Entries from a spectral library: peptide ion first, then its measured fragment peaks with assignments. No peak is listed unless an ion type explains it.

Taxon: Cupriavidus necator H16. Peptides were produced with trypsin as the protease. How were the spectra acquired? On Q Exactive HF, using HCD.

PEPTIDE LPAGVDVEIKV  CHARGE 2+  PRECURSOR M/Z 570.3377
84.045: 942 "E-H2O immonium"
84.081: 1783 "K-NH3 immonium"
86.097: 10000 "L/I immonium"
102.055: 859 "E immonium"
141.102: 1334 "internal PA-CO"
169.097: 1925 "internal PA"
183.149: 3264 "a2"
187.108: 403 "internal VD-CO"
201.124: 422 "internal VE-CO"
211.144: 1949 "b2"
215.103: 293 "internal VD"
215.139: 405 "internal EI-CO"
226.118: 663 "internal PAG"
229.119: 413 "internal VE"
229.154: 297 "y2-NH3"
242.186: 904 "internal IK"
243.133: 303 "internal EI"
246.181: 2651 "y2"
282.181: 459 "b3"
325.187: 839 "internal PAGV"
339.202: 346 "b4"
344.145: 397 "internal DVE"
359.265: 1000 "y3"
440.214: 1096 "internal PAGVD"
488.308: 294 "y4"
513.795: 5425 "y10++"
539.283: 337 "internal PAGVDV"
553.303: 341 "b6"
587.377: 370 "y5"
702.405: 672 "y6"
781.409: 1801 "b8"
858.493: 1451 "y8"
894.496: 337 "b9"
929.530: 2102 "y9"
1026.585: 566 "y10"
Probability: 99%

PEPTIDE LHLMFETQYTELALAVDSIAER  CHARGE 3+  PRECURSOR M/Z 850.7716
175.119: 2825 "y1"
185.129: 945 "internal LA"
201.124: 1013 "internal SI"
212.103: 1478 "internal TQ-H2O"
215.139: 1423 "internal EL-CO"
230.114: 991 "internal TQ"
243.134: 1790 "internal EL"
251.150: 1431 "b2"
277.118: 1464 "internal FE"
375.199: 1501 "y3"
575.317: 3684 "y5"
623.799: 976 "b10-H2O++"
688.319: 2086 "b11-H2O++"
690.342: 5195 "y6"
697.325: 1262 "b11++"
771.388: 1646 "b6"
789.410: 8140 "y7"
842.438: 930 "y8-H2O"
860.448: 10000 "y8"
973.532: 6367 "y9"
1000.494: 2241 "b8"
1027.547: 1975 "y10-NH3"
1044.570: 4509 "y10"
1157.659: 1307 "y11"
1163.553: 1613 "b9"
1375.635: 1137 "b11-H2O"
1393.645: 2026 "b11"
1577.767: 1031 "b13"
Probability: 99%

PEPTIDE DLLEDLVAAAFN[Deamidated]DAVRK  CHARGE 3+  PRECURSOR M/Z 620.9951
171.113: 207 "internal VA"
185.165: 171 "internal LV-CO"
201.124: 10000 "a2"
213.160: 212 "internal LV"
214.119: 179 "internal AAA"
215.139: 529 "internal LE-CO"
229.118: 5088 "b2"
242.150: 203 "internal VAA"
243.134: 801 "internal LE"
245.077: 712 "internal ED"
284.197: 163 "internal LVA"
303.215: 261 "y2"
328.187: 706 "internal DLV"
340.151: 298 "internal LED-H2O"
342.202: 661 "b3"
352.191: 194 "y6++"
358.161: 2474 "internal LED"
399.224: 430 "internal DLVA"
425.724: 400 "y7++"
443.249: 470 "a4"
457.228: 566 "internal EDLV"
461.245: 196 "y8++"
471.244: 603 "b4"
473.319: 788 "y4"
496.761: 370 "y9++"
532.280: 955 "y10++"
581.814: 540 "y11++"
588.347: 1610 "y5"
638.357: 366 "y12++"
695.870: 732 "y13++"
699.356: 159 "b6"
703.373: 2336 "y6"
751.387: 190 "y14-H2O++"
751.889: 260 "y14-H2O++ M+1"
760.390: 1383 "y14++"
816.934: 1048 "y15++"
850.442: 2235 "y7"
921.479: 2180 "y8"
992.516: 2389 "y9"
1045.539: 172 "y10-H2O"
1063.553: 3679 "y10"
1162.621: 822 "y11"
Probability: 99%